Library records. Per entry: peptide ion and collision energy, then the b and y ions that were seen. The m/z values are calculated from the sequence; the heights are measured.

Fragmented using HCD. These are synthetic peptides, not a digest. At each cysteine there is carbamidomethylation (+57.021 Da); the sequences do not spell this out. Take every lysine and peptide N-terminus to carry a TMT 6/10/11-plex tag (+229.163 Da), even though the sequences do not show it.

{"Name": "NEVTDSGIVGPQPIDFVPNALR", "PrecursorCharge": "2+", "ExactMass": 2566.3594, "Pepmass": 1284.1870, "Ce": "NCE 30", "moz": [175.119, 288.203, 344.213, 359.240, 473.256, 570.336, 572.324, 669.404, 673.372, 788.399, 816.473, 875.431, 931.500, 932.452, 1045.536, 1141.636, 1144.605, 1201.626, 1269.695, 1366.748, 1423.769, 1426.738, 1522.838, 1635.922, 1636.874, 1692.943, 1751.901, 1779.975, 1895.002, 1898.970, 1996.050, 1998.038], "RelativeIntensity": [14, 3, 11, 4, 29, 62, 30, 9, 16, 91, 76, 17, 19, 28, 61, 42, 100, 33, 5, 31, 92, 29, 40, 5, 12, 14, 26, 44, 6, 5, 11, 15], "ion": ["y1", "y2", "b1", "y3", "b2", "y5", "b3", "y6", "b4", "b5", "y7", "b6", "y8", "b7", "b8", "y10", "b9", "b10", "y11", "y12", "y13", "b12", "y14", "y15", "b14", "y16", "b15", "y17", "y18", "b16", "y19", "b17"]}

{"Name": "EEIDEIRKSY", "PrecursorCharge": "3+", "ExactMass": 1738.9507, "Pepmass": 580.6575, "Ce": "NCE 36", "moz": [182.081, 269.113, 359.213, 391.740, 448.282, 488.255, 512.803, 557.801, 570.317, 601.339, 626.371, 626.859, 691.380, 716.366, 845.409, 895.556, 958.493, 1114.594], "RelativeIntensity": [5, 6, 17, 3, 90, 42, 59, 6, 3, 19, 26, 9, 8, 100, 52, 1, 4, 1], "ion": ["y1", "y2", "b1", "y4 2+", "y5 2+", "b2", "y6 2+", "b7 2+", "y7 2+", "b3", "y3", "y8 2+", "y9 2+", "b4", "b5", "y5", "b6", "b7"]}

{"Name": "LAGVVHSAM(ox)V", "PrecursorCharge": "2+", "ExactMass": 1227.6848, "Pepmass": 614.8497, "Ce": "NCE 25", "moz": [265.122, 336.159, 343.254, 403.758, 414.291, 423.191, 447.274, 471.313, 482.793, 556.310, 560.250, 570.381, 659.318, 669.450, 806.509, 886.445, 893.541, 964.578], "RelativeIntensity": [23, 9, 5, 24, 3, 14, 38, 1, 46, 100, 18, 11, 3, 26, 16, 1, 5, 5], "ion": ["y2", "y3", "b1", "b6 2+", "b2", "y4", "b7 2+", "b3", "b8 2+", "b9 2+", "y5", "b4", "y6", "b5", "b6", "y9", "b7", "b8"]}

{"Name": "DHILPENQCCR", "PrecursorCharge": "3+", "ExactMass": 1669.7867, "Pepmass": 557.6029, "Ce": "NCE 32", "moz": [175.119, 241.632, 298.174, 335.150, 345.197, 354.716, 467.763, 482.192, 482.256, 495.180, 538.734, 595.340, 623.239, 708.424, 737.282, 866.324, 963.377, 1076.461], "RelativeIntensity": [3, 12, 37, 3, 7, 11, 1, 66, 100, 8, 6, 61, 6, 38, 26, 14, 69, 3], "ion": ["y1", "b2 2+", "b3 2+", "y2", "b1", "b4 2+", "b6 2+", "y7 2+", "b2", "y3", "y8 2+", "b3", "y4", "b4", "y5", "y6", "y7", "y8"]}

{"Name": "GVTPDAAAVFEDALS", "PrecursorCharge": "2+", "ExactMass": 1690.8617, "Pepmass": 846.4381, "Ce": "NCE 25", "moz": [219.134, 386.260, 487.308, 534.241, 681.309, 699.387, 770.425, 841.462, 912.499, 1011.567, 1158.636, 1287.678, 1402.705, 1473.742], "RelativeIntensity": [4, 4, 11, 4, 7, 4, 9, 24, 58, 100, 11, 4, 2, 2], "ion": ["y2", "b2", "b3", "y5", "y6", "b5", "b6", "b7", "b8", "b9", "b10", "b11", "b12", "b13"]}

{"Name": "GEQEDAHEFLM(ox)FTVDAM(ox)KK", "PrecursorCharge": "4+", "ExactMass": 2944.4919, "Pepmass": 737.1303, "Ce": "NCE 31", "moz": [376.276, 416.234, 440.788, 476.307, 498.733, 533.820, 544.293, 563.254, 583.354, 633.878, 636.788, 673.335, 693.330, 696.374, 707.412, 720.053, 758.395, 766.848, 780.930, 788.362, 837.472, 840.382, 859.399, 890.906, 911.006, 975.528, 996.458, 997.954, 1125.501], "RelativeIntensity": [9, 3, 1, 29, 47, 7, 3, 100, 12, 21, 57, 6, 32, 10, 38, 24, 1, 24, 31, 53, 22, 6, 41, 3, 32, 21, 7, 9, 4], "ion": ["y1", "b2", "y3 2+", "y4 2+", "b7 2+", "y5 2+", "b3", "b8 2+", "y6 2+", "y7 2+", "b9 2+", "b4", "b10 2+", "y13 3+", "y8 2+", "y14 3+", "y15 3+", "b11 2+", "y9 2+", "b5", "y10 2+", "b12 2+", "b6", "b13 2+", "y11 2+", "y12 2+", "b7", "b15 2+", "b8"]}

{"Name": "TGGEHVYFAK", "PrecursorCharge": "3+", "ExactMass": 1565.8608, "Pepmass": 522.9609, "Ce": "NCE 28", "moz": [356.185, 376.276, 405.719, 447.313, 487.251, 497.290, 560.785, 574.303, 594.381, 596.303, 711.362, 757.445, 810.431, 856.513], "RelativeIntensity": [100, 10, 55, 24, 25, 1, 7, 21, 36, 2, 17, 49, 2, 7], "ion": ["b5 2+", "y1", "b6 2+", "y2", "b7 2+", "y6 2+", "b8 2+", "b4", "y3", "b9 2+", "b5", "y4", "b6", "y5"]}

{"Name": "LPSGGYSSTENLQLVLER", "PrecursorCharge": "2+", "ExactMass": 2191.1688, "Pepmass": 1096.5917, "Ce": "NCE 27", "moz": [175.119, 304.162, 343.254, 417.246, 440.307, 516.314, 527.339, 584.361, 629.398, 641.382, 757.457, 804.445, 870.541, 891.477, 925.468, 978.509, 984.584, 1079.557, 1113.626, 1208.600, 1214.674, 1301.706, 1322.643, 1388.738, 1563.785, 1775.938, 1849.929], "RelativeIntensity": [15, 2, 100, 8, 2, 3, 4, 3, 3, 2, 3, 4, 1, 3, 39, 2, 5, 2, 2, 4, 2, 2, 1, 3, 1, 1, 11], "ion": ["y1", "y2", "b1", "y3", "b2", "y4", "b3", "b4", "y5", "b5", "y6", "b6", "y7", "b7", "y17 2+", "b8", "y8", "b9", "y9", "b10", "y10", "y11", "b11", "y12", "b13", "b15", "y17"]}

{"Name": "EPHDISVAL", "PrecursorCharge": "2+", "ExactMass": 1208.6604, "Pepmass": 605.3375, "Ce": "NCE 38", "moz": [132.102, 203.139, 354.679, 359.213, 411.221, 454.737, 456.266, 504.272, 593.324, 708.351, 821.435, 908.468], "RelativeIntensity": [2, 4, 100, 13, 16, 27, 3, 2, 6, 10, 1, 2], "ion": ["y1", "y2", "b4 2+", "b1", "b5 2+", "b6 2+", "b2", "b7 2+", "b3", "b4", "b5", "b6"]}

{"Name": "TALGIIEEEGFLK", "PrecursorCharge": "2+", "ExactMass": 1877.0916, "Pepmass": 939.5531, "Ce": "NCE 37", "moz": [331.218, 376.276, 402.255, 489.360, 515.339, 572.361, 636.428, 685.445, 693.450, 798.529, 822.492, 927.571, 951.535, 1056.614, 1080.578, 1185.656, 1193.661, 1242.678, 1306.746, 1363.767, 1389.746, 1476.851, 1502.830, 1547.888], "RelativeIntensity": [51, 84, 88, 40, 60, 100, 16, 79, 52, 36, 29, 28, 25, 20, 31, 17, 34, 15, 8, 27, 14, 11, 7, 9], "ion": ["b1", "y1", "b2", "y2", "b3", "b4", "y3", "b5", "y4", "b6", "y5", "b7", "y6", "b8", "y7", "b9", "y8", "b10", "y9", "y10", "b11", "y11", "b12", "y12"]}